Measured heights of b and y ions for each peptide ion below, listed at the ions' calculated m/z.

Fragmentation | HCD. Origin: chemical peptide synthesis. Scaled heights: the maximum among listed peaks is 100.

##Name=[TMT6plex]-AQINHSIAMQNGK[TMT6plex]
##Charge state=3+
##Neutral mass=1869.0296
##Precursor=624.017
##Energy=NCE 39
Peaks
301.2073 | 5.0 "b1+"
376.2757 | 11.0 "y1+"
397.2296 | 67.0 "b5++"
429.2659 | 21.0 "b2+"
433.2972 | 32.0 "y2+"
440.7455 | 100.0 "b6++"
497.2876 | 13.0 "b7++"
532.8062 | 26.0 "b8++"
542.3500 | 14.0 "b3+"
547.3401 | 33.0 "y3+"
598.3264 | 1.0 "b9++"
656.3929 | 46.0 "b4+"
675.3987 | 17.0 "y4+"
793.4518 | 4.0 "b5+"
806.4392 | 14.0 "y5+"
877.4763 | 19.0 "y6+"
880.4838 | 2.0 "b6+"
990.5604 | 5.0 "y7+"
1077.5924 | 3.0 "y8+"

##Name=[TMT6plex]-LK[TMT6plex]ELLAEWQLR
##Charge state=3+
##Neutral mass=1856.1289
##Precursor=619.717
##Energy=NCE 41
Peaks
175.1190 | 64.0 "y1+"
288.2030 | 10.0 "y2+"
343.2543 | 17.0 "b1+"
350.7597 | 12.0 "b2++"
415.2810 | 83.0 "b3++"
416.2616 | 7.0 "y3+"
471.8231 | 60.0 "b4++"
528.3651 | 58.0 "b5++"
563.8837 | 57.0 "b6++"
602.3409 | 47.0 "y4+"
628.4049 | 100.0 "b7++"
721.4446 | 11.0 "b8++"
731.3835 | 14.0 "y5+"
757.9482 | 18.0 "y10++"
802.4206 | 32.0 "y6+"
829.5547 | 6.0 "b3+"
842.0159 | 8.0 "b10++"
915.5047 | 27.0 "y7+"
942.6389 | 6.0 "b4+"
1028.5887 | 18.0 "y8+"
1055.7229 | 5.0 "b5+"
1126.7600 | 4.0 "b6+"
1157.6313 | 14.0 "y9+"
1255.8026 | 8.0 "b7+"

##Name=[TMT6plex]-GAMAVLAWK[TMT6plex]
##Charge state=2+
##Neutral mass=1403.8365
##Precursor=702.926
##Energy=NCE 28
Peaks
287.1917 | 16.0 "b1+"
358.2288 | 39.0 "b2+"
376.2757 | 70.0 "y1+"
489.2693 | 35.0 "b3+"
560.3064 | 53.0 "b4+"
562.3550 | 93.0 "y2+"
633.3922 | 84.0 "y3+"
659.3748 | 100.0 "b5+"
746.4763 | 97.0 "y4+"
772.4589 | 89.0 "b6+"
843.4960 | 59.0 "b7+"
845.5446 | 29.0 "y5+"
916.5817 | 36.0 "y6+"
1029.5753 | 20.0 "b8+"
1047.6222 | 17.0 "y7+"

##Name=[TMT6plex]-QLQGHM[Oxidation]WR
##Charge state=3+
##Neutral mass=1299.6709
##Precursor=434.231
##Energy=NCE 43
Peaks
175.1190 | 28.0 "y1+"
323.1499 | 2.0 "y4++"
358.2288 | 100.0 "b1+"
361.1983 | 17.0 "y2+"
397.2296 | 4.0 "b5++"
471.3128 | 30.0 "b2+"
508.2337 | 3.0 "y3+"
599.3714 | 13.0 "b3+"
656.3929 | 12.0 "b4+"

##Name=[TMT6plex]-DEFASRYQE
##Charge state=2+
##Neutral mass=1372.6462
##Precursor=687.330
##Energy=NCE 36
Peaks
276.1190 | 26.3 "y2+"
345.1971 | 92.6 "b1+"
468.2429 | 83.2 "b6++"
474.2397 | 76.9 "b2+"
549.7745 | 33.7 "b7++"
613.8038 | 90.5 "b8++"
621.3082 | 54.7 "b3+"
692.3453 | 100.0 "b4+"
753.3526 | 33.7 "y6+"
779.3773 | 44.2 "b5+"
900.4210 | 65.3 "y7+"
1029.4636 | 87.4 "y8+"

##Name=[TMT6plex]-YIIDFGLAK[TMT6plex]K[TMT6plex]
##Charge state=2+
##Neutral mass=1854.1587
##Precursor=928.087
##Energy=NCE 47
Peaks
376.2757 | 27.0 "y1+"
393.2336 | 100.0 "b1+"
506.3176 | 39.0 "b2+"
619.4017 | 10.0 "b3+"
733.5336 | 6.0 "y2+"
734.4286 | 30.0 "b4+"
804.5707 | 7.0 "y3+"
881.4970 | 4.0 "b5+"
938.5185 | 8.0 "b6+"
974.6763 | 2.0 "y5+"
1051.6025 | 2.0 "b7+"
1121.7446 | 4.0 "y6+"

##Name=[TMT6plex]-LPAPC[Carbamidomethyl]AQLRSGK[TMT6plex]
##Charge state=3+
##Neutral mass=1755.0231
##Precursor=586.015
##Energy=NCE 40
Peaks
338.7188 | 2.0 "y4++"
343.2543 | 73.0 "b1+"
376.2757 | 11.0 "y1+"
395.2608 | 3.0 "y5++"
433.2972 | 14.0 "y2+"
440.3070 | 6.0 "b2+"
459.2901 | 2.0 "y6++"
494.8087 | 5.0 "y7++"
511.3441 | 45.0 "b3+"
520.3292 | 33.0 "y3+"
574.8240 | 3.0 "y8++"
618.8578 | 2.0 "b9++"
623.3504 | 52.0 "y9++"
658.8690 | 16.0 "y10++"
676.4304 | 2.0 "y4+"
690.8846 | 1.0 "b11++"
707.3953 | 100.0 "y11++"
768.4276 | 6.0 "b5+"
789.5144 | 2.0 "y5+"
839.4647 | 5.0 "b6+"
917.5730 | 2.0 "y6+"
967.5233 | 3.0 "b7+"
988.6101 | 3.0 "y7+"
1148.6407 | 3.0 "y8+"
1245.6935 | 15.0 "y9+"
1316.7306 | 4.0 "y10+"
1413.7833 | 4.0 "y11+"

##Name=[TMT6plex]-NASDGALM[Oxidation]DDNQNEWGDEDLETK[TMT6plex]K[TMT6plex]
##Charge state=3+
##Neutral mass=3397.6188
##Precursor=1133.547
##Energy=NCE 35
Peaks
344.2131 | 39.0 "b1+"
367.2704 | 5.0 "y2++"
376.2757 | 59.0 "y1+"
415.2502 | 25.0 "b2+"
417.7943 | 23.0 "y3++"
482.3156 | 7.0 "y4++"
502.2823 | 18.0 "b3+"
538.8576 | 43.0 "y5++"
596.3711 | 13.0 "y6++"
617.3092 | 100.0 "b4+"
660.8924 | 43.0 "y7++"
674.3307 | 22.0 "b5+"
733.5336 | 18.0 "y2+"
745.3678 | 77.0 "b6+"
746.9166 | 21.0 "y9++"
834.5813 | 25.0 "y3+"
839.9562 | 31.0 "y10++"
858.4518 | 73.0 "b7+"
904.4775 | 9.0 "y11++"
961.4990 | 7.0 "y12++"
963.6239 | 22.0 "y4+"
1005.4872 | 14.0 "b8+"
1076.7080 | 26.0 "y5+"
1082.5498 | 14.0 "y14++"
1140.0632 | 13.0 "y15++"
1191.7349 | 12.0 "y6+"
1235.5411 | 13.0 "b10+"
1320.7775 | 17.0 "y7+"
1492.8259 | 45.0 "y9+"
1678.9053 | 17.0 "y10+"

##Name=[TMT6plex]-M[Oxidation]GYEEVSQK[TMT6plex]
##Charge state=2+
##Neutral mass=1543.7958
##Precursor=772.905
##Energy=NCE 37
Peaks
376.2757 | 71.0 "y1+"
377.2056 | 19.0 "b1+"
434.2271 | 8.0 "b2+"
504.3343 | 39.0 "y2+"
591.3663 | 100.0 "y3+"
597.2904 | 6.0 "b3+"
690.4348 | 50.0 "y4+"
726.3330 | 7.0 "b4+"
819.4774 | 37.0 "y5+"
855.3756 | 13.0 "b5+"
948.5200 | 25.0 "y6+"
954.4440 | 7.0 "b6+"
1041.4761 | 3.0 "b7+"
1111.5833 | 11.0 "y7+"
1168.6047 | 52.0 "y8+"

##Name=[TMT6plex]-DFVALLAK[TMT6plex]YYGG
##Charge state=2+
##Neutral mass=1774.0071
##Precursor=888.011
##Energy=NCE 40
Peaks
345.1971 | 100.0 "b1+"
492.2656 | 77.0 "b2+"
591.3340 | 70.0 "b3+"
658.9208 | 27.0 "b8++"
662.3711 | 99.0 "b4+"
740.4524 | 7.0 "b9++"
775.4551 | 67.0 "b5+"
816.4453 | 15.0 "y5+"
821.9841 | 3.0 "b10++"
887.4824 | 18.0 "y6+"
888.5392 | 46.0 "b6+"
959.5764 | 16.0 "b7+"
1000.5665 | 11.0 "y7+"
1113.6505 | 7.0 "y8+"
1184.6876 | 8.0 "y9+"
1283.7561 | 2.0 "y10+"

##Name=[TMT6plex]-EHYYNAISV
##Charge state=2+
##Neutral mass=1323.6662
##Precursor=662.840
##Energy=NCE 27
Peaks
205.1183 | 6.0 "y2+"
318.2024 | 1.0 "y3+"
411.7028 | 3.0 "b4++"
468.7243 | 32.0 "b5++"
496.2717 | 2.0 "b2+"
504.2429 | 100.0 "b6++"
560.7849 | 14.0 "b7++"
604.3009 | 9.0 "b8++"
659.3350 | 3.0 "b3+"
822.3984 | 3.0 "b4+"
936.4413 | 2.0 "b5+"
1007.4784 | 6.0 "b6+"
1120.5625 | 3.0 "b7+"